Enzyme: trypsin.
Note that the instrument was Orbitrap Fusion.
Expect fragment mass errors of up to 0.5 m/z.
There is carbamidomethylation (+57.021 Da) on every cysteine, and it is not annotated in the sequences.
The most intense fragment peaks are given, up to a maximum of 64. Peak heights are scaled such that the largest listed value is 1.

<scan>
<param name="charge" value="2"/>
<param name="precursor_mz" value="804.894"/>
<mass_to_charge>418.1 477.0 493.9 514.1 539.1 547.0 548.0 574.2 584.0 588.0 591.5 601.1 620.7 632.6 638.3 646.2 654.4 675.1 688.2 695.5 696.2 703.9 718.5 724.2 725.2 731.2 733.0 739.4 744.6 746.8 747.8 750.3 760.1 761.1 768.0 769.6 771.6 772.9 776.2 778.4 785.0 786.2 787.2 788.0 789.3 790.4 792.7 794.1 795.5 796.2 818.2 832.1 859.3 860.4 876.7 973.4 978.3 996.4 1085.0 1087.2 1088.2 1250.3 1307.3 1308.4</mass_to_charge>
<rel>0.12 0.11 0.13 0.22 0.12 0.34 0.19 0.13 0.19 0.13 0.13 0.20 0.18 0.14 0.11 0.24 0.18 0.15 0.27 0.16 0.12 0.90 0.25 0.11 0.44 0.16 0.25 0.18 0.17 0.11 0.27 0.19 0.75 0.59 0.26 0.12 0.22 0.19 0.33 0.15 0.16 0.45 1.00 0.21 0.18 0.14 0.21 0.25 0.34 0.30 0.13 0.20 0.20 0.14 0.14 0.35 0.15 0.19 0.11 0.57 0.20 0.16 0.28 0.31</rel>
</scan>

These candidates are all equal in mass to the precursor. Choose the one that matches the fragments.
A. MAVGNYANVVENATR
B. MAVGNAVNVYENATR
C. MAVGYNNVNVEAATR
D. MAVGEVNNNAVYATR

Candidate C, MAVGYNNVNVEAATR.

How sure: 99%
Matched peaks: 418.1 [y4], 547.0 [y5], 646.2 [y6], 760.1 [y7], 859.3 [y8], 973.4 [y9], 1087.2 [y10], 1250.3 [y11], 1307.3 [y12], 703.9 [y13(2+)], 739.4 [y14(2+)], 733.0 [b7-NH3], 832.1 [b8-NH3], 795.5 [precursor-H2O(2+)], 860.4 [y8 M+1], 1088.2 [y10 M+1]